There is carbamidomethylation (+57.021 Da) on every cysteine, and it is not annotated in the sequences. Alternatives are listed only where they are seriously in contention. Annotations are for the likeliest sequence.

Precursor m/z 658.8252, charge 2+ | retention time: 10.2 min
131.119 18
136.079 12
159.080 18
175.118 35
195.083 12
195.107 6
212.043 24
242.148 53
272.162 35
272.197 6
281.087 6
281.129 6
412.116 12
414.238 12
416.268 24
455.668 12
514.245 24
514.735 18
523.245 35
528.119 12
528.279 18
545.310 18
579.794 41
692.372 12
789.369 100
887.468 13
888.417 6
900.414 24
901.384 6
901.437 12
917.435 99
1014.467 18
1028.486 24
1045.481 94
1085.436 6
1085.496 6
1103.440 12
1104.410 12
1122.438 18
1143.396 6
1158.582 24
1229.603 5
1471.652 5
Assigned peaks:
y1 +R	175.118
y3 +LQ	416.268
y4 +E	545.310
y6 +ED	789.369
y7 +Q	917.435
y8 +Q	1045.481
y8^2+	523.245
y9 +I	1158.582
y9^2+	579.794
y10 +A	1229.603
b3 +SAI	272.162
b5 +QQ	528.279
b8 +EDE	901.384
b9 +L	1014.467
y7-NH3	900.414
y8-H2O^2+	514.245
y8-NH3^2+	514.735
int IQ	242.148
Proposed sequence: SAIQQEDELQR 0.99
PTMs: none
Molecular formula: C53H89N17O22
Calculated monoisotopic mass: 1315.6368 Da
Bonds covered: 9 of 10

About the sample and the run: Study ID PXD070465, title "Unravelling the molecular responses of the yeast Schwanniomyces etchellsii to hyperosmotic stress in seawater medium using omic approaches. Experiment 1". Sample conditions: organism: Schwanniomyces etchellsii; strain: CECT 11406; material: yeast cells. Enzymatic digestion was performed using trypsin. The spectra were recorded on TripleTOF 6600+.